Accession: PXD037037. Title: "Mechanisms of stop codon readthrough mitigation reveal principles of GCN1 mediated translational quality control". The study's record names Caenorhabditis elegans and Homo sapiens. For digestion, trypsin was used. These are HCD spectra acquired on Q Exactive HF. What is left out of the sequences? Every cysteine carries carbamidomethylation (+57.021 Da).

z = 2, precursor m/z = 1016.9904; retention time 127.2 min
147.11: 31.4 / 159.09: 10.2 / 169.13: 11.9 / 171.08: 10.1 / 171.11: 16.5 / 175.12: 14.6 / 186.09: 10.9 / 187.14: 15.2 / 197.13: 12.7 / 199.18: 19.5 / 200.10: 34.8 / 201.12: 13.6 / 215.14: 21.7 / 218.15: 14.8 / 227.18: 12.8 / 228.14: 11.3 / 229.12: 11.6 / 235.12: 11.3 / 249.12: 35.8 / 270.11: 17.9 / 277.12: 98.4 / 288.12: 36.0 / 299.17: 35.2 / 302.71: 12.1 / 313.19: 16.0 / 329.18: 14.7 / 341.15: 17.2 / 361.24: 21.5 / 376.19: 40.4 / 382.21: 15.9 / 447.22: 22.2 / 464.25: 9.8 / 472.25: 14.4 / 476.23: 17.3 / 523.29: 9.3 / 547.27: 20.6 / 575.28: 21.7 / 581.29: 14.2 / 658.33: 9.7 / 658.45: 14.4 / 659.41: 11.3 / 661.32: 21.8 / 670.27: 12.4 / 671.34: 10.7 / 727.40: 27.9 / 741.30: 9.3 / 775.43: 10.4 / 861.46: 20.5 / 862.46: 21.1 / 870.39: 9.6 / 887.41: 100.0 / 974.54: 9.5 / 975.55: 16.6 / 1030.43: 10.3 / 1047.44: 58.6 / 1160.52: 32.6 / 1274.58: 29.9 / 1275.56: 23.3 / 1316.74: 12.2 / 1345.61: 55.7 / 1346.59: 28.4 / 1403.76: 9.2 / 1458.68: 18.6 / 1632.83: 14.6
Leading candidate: FEVAQIANLCPENAEEAK, secure
Mods: only the fixed ones; Formula: C87H137N23O31S; Mass error: +4.5 ppm; Source protein: RNA polymerase Rpb4/RPC9 core domain-containing protein (rpb-4, O02092); Location: 98-115; Organism: Caenorhabditis elegans; Order taken from the database: F1-E2, P11-E12
Ions assigned:
mz,ion
147.11,y1
218.15,y2
476.23,y4
547.27,y5
661.32,y6
887.41,y8
1047.44,y9
1160.52,y10
1274.58,y11
1345.61,y12
1458.68,y13
277.12,b2
376.19,b3
447.22,b4
575.28,b5
201.12,y2-17
329.18,y3-18
870.39,y8-17
1030.43,y9-17
671.34,b6-17
249.12,a2
171.11,internal VA
186.09,internal AN
200.10,internal AQ
228.14,internal NL
229.12,internal EV
299.17,internal VAQ
313.19,internal AQI
341.15,internal PEN
670.27,internal PENAEE